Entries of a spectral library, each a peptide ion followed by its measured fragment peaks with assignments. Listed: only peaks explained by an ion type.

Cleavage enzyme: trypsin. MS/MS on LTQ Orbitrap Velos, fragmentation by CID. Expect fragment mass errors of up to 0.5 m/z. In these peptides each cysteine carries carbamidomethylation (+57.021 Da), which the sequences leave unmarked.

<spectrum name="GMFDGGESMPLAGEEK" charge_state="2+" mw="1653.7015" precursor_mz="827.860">
<mass_to_charge>276.20 462.15 463.09 516.25 533.20 676.23 694.20 733.99 743.40 744.36 763.23 781.28 782.28 799.49 818.78 874.41 875.39 912.26 913.26 961.43 962.41 1090.49 1122.46 1147.52 1193.46 1204.52 1319.68</mass_to_charge>
<I>6 27 6 5 18 16 16 34 100 30 11 13 5 10 11 22 9 22 12 44 14 10 7 11 8 14 14</I>
<label>"y2" "y4" "y4 13C" "y5-NH3" "y5" "b7-H2O" "b7" "y14++" "y7" "y7 13C" "b8-H2O" "b8" "b8 13C" "y15++" "prec-H2O++" "y8" "y8 13C" "b9" "b9 13C" "y9" "y9 13C" "y10" "b11" "y11" "b12" "y12" "y13"</label>
</spectrum>
Probability correct: 0.99

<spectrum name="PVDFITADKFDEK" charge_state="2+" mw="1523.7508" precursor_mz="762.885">
<mass_to_charge>276.25 312.23 391.27 431.25 459.22 538.46 544.33 572.44 573.40 665.04 666.38 714.44 726.53 744.39 753.76 852.48 853.38 953.49 954.48 987.50 1066.75 1067.76 1213.76 1249.72 1250.77 1328.69 1329.89</mass_to_charge>
<I>33 38 12 28 24 13 17 36 14 62 52 11 17 41 51 30 20 100 51 10 32 19 16 64 32 29 10</I>
<label>"y2" "b3" "y3" "a4" "b4" "y4" "a5" "b5" "b5 13C" "y11++" "y5" "y12++" "b7-H2O" "b7" "prec-H2O++" "y7" "y7 13C" "y8" "y8 13C" "b9" "y9" "y9 13C" "y10" "b11" "b11 13C" "y11" "y11 13C"</label>
</spectrum>
Probability correct: 0.99

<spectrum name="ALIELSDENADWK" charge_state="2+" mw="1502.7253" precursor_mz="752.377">
<mass_to_charge>298.26 333.10 427.21 448.21 512.39 519.32 540.29 627.34 633.29 724.60 742.68 762.47 853.62 871.54 877.53 946.62 964.42 965.39 1056.72 1077.65 1078.45 1171.52 1206.73 1357.84</mass_to_charge>
<I>10 19 18 20 15 13 21 28 20 38 46 14 12 13 50 11 100 21 16 48 12 20 33 14</I>
<label>"b3" "y2" "b4" "y3" "a5" "y4" "b5" "b6" "y5" "b7-H2O" "b7" "y6" "b8-H2O" "b8" "y7" "y8-H2O" "y8" "y8 13C" "b10" "y9" "y9 13C" "b11" "y10" "b12"</label>
</spectrum>
Probability correct: 0.99